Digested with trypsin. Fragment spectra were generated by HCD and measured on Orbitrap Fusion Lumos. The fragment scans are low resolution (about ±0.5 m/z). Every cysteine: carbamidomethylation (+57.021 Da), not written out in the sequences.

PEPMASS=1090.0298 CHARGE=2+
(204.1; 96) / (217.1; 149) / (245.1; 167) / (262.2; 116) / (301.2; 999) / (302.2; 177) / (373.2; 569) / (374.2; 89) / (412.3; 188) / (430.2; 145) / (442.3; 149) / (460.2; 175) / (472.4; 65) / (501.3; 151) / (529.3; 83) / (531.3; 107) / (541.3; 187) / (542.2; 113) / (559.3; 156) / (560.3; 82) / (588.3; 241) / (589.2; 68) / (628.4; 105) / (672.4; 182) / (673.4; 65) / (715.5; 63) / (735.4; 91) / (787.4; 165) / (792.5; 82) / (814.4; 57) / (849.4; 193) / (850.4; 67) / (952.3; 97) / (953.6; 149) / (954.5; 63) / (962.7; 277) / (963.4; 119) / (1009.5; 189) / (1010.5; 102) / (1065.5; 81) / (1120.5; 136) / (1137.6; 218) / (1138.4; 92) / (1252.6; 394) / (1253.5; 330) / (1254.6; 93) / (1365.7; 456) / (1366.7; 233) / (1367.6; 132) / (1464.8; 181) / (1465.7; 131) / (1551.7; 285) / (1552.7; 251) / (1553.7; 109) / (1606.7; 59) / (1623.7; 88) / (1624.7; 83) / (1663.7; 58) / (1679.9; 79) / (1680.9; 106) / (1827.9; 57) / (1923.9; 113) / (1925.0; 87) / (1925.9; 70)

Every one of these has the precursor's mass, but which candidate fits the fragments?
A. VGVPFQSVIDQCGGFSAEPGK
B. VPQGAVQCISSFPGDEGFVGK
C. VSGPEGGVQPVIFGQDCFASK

The answer is A, VGVPFQSVIDQCGGFSAEPGK. Matched b and y fragment ions: 20 for A, 3 for B and 1 for C.

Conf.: confident
Peak labels: 204.1 y(2); 301.2 y(3); 412.3 y(4)-H2O; 430.2 y(4); 472.4 a(5); 501.3 y(5); 588.3 y(6); 589.2 y(6) M+1; 628.4 b(6); 715.5 b(7); 735.4 y(7); 792.5 y(8); 814.4 b(8); 849.4 y(9); 850.4 y(9) M+1; 953.6 y(18)-H2O^2+; 962.7 y(18)^2+; 1009.5 y(10); 1010.5 y(10) M+1; 1120.5 y(11)-NH3; 1137.6 y(11); 1138.4 y(11) M+1; 1252.6 y(12); 1253.5 y(12) M+1; 1365.7 y(13); 1366.7 y(13) M+1; 1464.8 y(14); 1465.7 y(14) M+1; 1551.7 y(15); 1552.7 y(15) M+1; 1679.9 y(16); 1923.9 y(18); 1925.0 y(18) M+1